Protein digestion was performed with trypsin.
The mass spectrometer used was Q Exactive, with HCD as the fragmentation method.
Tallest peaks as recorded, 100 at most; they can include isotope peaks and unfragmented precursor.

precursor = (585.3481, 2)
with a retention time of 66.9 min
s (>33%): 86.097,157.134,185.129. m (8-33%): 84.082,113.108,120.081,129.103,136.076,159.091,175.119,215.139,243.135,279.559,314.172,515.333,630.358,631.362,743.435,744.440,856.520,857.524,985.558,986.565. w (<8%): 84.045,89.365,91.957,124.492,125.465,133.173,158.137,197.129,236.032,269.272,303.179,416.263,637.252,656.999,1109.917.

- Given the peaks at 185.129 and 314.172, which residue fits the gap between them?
  Difference 129.043, in line with glutamate (E) (residue mass 129.043).

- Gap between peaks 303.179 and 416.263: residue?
  They sit 113.084 apart, and that matches leucine or isoleucine (L/I) (residue mass 113.084).

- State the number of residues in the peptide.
  It contains 10 residues.

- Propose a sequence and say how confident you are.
  AIELLDVLQR
Confidence: 99%

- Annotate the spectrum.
  84.045 [E-H2O immonium], 86.097 [L/I immonium], 157.134 [a2], 158.137 [a2 isotope], 175.119 [y1], 185.129 [b2], 215.139 [internal-IE-CO], 243.135 [internal-IE], 303.179 [y2], 314.172 [b3], 416.263 [y3], 515.333 [y4], 630.358 [y5], 631.362 [y5 isotope], 743.435 [y6], 744.440 [y6 isotope], 856.520 [y7], 857.524 [y7 isotope]

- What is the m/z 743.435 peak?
  That peak, m/z 743.435, is y6: the last 6 residues (LDVLQR), charge 1+.

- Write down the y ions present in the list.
  y1, y2, y3, y4, y5, y6 and y7.

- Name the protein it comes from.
  Protein lin-7 homolog (RRG08_009897, A0AAE0Y8Y2), residues 17 to 26.

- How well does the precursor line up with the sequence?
  The mass error is +0.1 ppm, as the calculated m/z is 585.3481.